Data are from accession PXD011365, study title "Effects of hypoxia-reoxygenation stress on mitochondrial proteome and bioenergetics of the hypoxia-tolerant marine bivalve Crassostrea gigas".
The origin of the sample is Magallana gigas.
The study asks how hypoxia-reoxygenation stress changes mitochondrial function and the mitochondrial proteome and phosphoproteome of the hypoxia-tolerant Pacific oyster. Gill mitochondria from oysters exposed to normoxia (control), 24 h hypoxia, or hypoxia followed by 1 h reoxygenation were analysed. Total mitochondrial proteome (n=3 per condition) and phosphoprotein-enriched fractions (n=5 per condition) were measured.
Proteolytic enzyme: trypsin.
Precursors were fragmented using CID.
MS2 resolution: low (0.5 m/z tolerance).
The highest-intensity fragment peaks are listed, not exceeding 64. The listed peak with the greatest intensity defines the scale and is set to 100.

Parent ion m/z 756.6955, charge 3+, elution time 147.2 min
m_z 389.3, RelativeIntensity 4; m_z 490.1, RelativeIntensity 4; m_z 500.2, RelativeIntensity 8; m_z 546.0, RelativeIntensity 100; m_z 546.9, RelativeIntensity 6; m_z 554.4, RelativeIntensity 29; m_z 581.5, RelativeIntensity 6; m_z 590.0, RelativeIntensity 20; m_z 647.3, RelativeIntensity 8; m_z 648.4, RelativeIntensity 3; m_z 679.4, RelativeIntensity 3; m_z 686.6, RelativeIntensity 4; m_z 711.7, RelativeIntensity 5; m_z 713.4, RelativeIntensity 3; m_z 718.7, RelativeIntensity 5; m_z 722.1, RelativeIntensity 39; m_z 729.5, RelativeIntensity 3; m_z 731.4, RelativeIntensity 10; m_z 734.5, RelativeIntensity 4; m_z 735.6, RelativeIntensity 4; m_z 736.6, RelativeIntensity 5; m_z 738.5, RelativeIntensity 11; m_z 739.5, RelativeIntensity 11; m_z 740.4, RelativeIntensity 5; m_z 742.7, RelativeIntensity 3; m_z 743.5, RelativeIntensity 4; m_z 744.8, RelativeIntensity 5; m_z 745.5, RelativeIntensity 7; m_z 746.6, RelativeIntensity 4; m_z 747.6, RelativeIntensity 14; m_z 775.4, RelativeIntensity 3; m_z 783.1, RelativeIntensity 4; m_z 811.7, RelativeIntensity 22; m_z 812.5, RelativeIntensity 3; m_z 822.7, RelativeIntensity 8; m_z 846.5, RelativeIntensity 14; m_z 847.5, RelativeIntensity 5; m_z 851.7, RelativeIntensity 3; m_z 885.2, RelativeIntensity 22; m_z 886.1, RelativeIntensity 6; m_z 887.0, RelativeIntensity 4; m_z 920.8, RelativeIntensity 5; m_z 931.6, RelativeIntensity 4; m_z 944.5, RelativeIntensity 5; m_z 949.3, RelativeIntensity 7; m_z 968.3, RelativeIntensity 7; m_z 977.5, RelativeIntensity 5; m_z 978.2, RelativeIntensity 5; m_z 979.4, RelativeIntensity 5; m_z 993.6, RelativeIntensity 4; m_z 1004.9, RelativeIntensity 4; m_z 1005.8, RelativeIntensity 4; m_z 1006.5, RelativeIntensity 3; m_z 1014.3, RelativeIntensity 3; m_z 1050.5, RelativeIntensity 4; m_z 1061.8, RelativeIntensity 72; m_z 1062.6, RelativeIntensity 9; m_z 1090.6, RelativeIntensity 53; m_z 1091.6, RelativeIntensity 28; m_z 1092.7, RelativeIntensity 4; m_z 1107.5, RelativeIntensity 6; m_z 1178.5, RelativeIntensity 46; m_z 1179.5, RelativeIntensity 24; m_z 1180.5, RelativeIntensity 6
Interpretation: [+42.0106]-SAGGGGAFGAGM[+15.9949]AGAPFDPVQFIK
P(correct): 99%
Could also be: none
Calculated monoisotopic mass: 2267.0681 Da
Precursor error: -1.5 ppm
Cleavages seen: 12 of 23
Protein match: Synaptogyrin (CGI_10012982, K1QGZ9)
Residues: 2-25
Taxon: Magallana gigas
Precursor neutral mass: 2267.065 Da
Order not fixed by the main ion series: S1-G4, G5-A7, G11-A13, P19-I23
Fragment matches: 500.2 b7, 546.0 y9^2, 554.4 b14^2, 590.0 b15^2, 647.3 b8, 648.4 b8+i, 713.4 y6-18, 731.4 y6, 738.5 y14-18^2, 747.6 y14^2, 775.4 b10, 783.1 y15^2, 811.7 y16^2, 846.5 y7, 847.5 y7+i, 885.2 y17^2, 977.5 y20^2, 993.6 y8, 1050.5 b13, 1061.8 b23^2, 1090.6 y9, 1091.6 y9+i, 1107.5 b14, 1178.5 b15, 1179.5 b15+i